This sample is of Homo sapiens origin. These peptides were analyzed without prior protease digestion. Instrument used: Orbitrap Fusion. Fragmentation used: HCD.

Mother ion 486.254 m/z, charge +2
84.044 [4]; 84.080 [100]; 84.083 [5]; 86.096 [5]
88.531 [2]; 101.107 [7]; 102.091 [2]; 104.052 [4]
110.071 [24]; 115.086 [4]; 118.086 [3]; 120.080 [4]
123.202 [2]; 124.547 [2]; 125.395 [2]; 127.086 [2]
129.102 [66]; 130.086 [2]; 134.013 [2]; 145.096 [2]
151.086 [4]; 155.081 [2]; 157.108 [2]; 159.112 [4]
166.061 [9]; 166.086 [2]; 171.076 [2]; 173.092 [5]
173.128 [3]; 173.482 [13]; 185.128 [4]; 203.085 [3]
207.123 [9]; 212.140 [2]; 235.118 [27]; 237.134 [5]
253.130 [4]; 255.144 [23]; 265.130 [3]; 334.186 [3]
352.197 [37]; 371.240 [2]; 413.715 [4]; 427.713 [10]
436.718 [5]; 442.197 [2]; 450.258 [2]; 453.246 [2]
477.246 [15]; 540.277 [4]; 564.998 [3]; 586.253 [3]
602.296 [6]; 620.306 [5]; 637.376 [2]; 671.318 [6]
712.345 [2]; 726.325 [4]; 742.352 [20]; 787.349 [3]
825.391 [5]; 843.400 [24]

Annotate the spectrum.
ion	m/z
y1	118.086
y2	255.144
y3	352.197
y4	453.246
y5	540.277
y6	671.318
y7	742.352
y8	843.400
b6	620.306
b8++	427.713
y2-H2O	237.134
y3-H2O	334.186
y8-H2O	825.391
b2-H2O	212.140
b6-H2O	602.296
a1	101.107
parent-H2O++	477.246
imm. K-NH3	84.080
imm. M	104.052
imm. H	110.071

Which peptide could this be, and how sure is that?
{"KTAMSTPHV": 0.99}

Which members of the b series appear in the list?
b6 and b8.